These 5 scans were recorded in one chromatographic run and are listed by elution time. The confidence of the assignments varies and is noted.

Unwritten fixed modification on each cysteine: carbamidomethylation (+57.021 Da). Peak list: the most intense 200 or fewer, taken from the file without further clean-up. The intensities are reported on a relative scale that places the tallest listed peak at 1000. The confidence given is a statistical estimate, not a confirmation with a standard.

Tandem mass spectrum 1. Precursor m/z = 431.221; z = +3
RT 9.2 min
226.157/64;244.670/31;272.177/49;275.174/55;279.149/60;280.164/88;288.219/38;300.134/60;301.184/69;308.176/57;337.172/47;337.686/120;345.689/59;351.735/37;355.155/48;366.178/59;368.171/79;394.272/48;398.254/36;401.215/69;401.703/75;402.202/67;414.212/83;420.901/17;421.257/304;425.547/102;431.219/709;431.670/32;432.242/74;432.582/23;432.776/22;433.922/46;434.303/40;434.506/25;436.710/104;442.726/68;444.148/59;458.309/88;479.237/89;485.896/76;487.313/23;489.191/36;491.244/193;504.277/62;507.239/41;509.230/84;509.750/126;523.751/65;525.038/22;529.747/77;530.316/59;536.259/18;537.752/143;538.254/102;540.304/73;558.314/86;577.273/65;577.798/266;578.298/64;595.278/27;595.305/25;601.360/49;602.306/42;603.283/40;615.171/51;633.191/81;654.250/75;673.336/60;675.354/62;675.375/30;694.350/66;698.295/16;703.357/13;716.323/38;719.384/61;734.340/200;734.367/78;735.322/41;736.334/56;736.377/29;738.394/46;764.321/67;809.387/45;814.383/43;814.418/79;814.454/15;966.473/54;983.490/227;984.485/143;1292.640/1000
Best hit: HAVLHDQTN(+0.98)GAK, probability 98%
Identified fragments: y3 = 275.174 | b3 = 308.176 | b6++ = 337.172 | int(LHD) = 366.178 | b4 = 421.257 | precursor-NH3+++ = 425.547 | precursor+++ = 431.219 | b8-H2O++ = 442.726 | y5 = 491.244 | b10++ = 537.752 | b10++ 13C = 538.254 | b5-H2O = 540.304 | b5 = 558.314 | y11++ = 577.798 | y11++ 13C = 578.298 | b6 = 673.336 | y7-H2O = 716.323 | y7 = 734.340 | y9-H2O = 966.473

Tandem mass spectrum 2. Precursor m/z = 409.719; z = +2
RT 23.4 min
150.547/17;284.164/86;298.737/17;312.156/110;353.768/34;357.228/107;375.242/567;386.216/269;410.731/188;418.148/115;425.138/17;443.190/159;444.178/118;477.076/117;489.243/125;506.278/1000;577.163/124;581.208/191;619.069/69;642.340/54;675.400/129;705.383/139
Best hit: no peptide assigned

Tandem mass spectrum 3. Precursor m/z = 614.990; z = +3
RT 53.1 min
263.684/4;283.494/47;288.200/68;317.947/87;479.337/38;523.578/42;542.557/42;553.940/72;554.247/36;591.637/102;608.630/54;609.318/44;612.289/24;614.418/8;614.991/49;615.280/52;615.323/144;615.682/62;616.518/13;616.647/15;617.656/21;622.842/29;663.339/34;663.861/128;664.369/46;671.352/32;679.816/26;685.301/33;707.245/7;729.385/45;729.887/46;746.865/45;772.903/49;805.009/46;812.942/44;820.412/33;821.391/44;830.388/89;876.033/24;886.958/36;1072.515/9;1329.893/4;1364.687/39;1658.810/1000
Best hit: ALNSMGQ(+0.98)DLERPLELR, probability 70% or another sequence or form, probability 30%
Identified fragments: y2 = 288.200 | precursor-NH3+++ = 609.318 | precursor+++ = 614.991 | y11++ = 663.861 | b7-H2O = 685.301 | y12++ = 729.385 | y12++ 13C = 729.887 | y13++ = 772.903 | y14-NH3++ = 821.391 | y14 = 1658.810

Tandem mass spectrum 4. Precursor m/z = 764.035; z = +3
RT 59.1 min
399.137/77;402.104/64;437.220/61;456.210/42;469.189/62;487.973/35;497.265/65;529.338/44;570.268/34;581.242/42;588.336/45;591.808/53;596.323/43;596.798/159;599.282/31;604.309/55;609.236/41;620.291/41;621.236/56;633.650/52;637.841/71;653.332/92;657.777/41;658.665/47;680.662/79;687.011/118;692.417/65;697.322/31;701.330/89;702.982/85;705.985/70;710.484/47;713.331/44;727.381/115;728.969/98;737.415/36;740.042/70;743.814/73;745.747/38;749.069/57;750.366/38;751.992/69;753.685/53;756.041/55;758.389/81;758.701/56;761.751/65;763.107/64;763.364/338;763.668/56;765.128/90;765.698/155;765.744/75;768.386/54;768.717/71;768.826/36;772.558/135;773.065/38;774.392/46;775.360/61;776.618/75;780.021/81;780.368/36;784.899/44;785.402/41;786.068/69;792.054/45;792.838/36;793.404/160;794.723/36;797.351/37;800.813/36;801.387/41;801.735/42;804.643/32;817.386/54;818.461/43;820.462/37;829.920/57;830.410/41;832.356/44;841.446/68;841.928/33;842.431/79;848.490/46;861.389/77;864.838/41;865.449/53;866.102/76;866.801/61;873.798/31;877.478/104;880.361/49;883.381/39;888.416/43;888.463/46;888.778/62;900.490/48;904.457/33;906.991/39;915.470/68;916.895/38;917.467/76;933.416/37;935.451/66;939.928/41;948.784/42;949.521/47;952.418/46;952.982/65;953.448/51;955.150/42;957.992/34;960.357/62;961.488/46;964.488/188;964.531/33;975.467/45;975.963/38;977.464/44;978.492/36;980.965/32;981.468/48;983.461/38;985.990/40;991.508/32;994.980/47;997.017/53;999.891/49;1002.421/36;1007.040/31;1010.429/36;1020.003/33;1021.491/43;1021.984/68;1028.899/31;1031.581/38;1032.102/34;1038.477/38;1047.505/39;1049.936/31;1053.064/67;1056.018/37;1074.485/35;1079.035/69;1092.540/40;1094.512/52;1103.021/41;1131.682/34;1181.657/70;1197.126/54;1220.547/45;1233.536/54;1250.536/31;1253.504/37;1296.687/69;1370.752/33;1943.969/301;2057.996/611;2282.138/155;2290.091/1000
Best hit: TMN(+0.98)NFLDREQYGQYALAVR, probability 30% or TMNN(+0.98)FLDREQYGQYALAVR, probability 25% or another sequence or form, probability 45%
Positional isomers that this scan does not fully resolve.
Identified fragments, taking the likeliest candidate: y5 = 529.338 | a5 = 581.242 | b5 = 609.236 | y6 = 692.417 | y12++ = 727.381 | y13++ = 784.899 | y13++ 13C = 785.402 | y7 = 820.462 | y14++ = 841.446 | y8 = 877.478 | b15++ = 916.895 | b10-NH3 = 1233.536 | b10 = 1250.536 | y17 = 2057.996 | precursor = 2290.091

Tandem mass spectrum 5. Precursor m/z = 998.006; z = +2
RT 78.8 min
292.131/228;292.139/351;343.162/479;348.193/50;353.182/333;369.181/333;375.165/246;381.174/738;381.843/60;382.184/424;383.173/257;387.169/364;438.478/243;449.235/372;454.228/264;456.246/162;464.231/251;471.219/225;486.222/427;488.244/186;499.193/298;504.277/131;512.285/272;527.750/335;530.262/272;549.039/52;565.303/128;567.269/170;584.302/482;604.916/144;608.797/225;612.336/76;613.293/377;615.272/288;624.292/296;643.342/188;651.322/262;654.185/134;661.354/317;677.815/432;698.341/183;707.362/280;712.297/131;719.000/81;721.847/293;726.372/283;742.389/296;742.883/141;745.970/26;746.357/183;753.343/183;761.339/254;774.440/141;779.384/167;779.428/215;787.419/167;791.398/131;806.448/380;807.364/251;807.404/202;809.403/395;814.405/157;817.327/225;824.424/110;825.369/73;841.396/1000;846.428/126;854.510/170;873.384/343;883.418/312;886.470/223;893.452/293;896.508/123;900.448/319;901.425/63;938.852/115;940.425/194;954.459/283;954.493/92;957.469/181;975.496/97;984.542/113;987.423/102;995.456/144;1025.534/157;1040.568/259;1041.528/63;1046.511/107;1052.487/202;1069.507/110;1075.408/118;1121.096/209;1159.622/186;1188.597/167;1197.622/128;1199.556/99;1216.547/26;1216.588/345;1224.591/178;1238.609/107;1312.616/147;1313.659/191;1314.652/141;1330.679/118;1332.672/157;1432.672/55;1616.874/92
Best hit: LDNLQQEIDFLTALYQA, probability 99%
Identified fragments: b3 = 343.162 | y3 = 381.174 | b4 = 456.246 | y5 = 565.303 | b5-NH3 = 567.269 | b5 = 584.302 | y7 = 779.428 | b7 = 841.396 | b8 = 954.493 | y9 = 1041.528 | b9-NH3 = 1052.487 | b9 = 1069.507 | a10 = 1188.597 | b10-NH3 = 1199.556 | b10 = 1216.588 | b11-NH3 = 1312.616

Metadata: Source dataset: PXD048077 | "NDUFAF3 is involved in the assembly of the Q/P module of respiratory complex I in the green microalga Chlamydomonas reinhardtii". The sample was taken from Chlamydomonas reinhardtii. Sample details: material: purified mitochondria; extract: immunoprecipitation eluate. The peptides result from digestion with trypsin. Spectra were acquired on Q Exactive.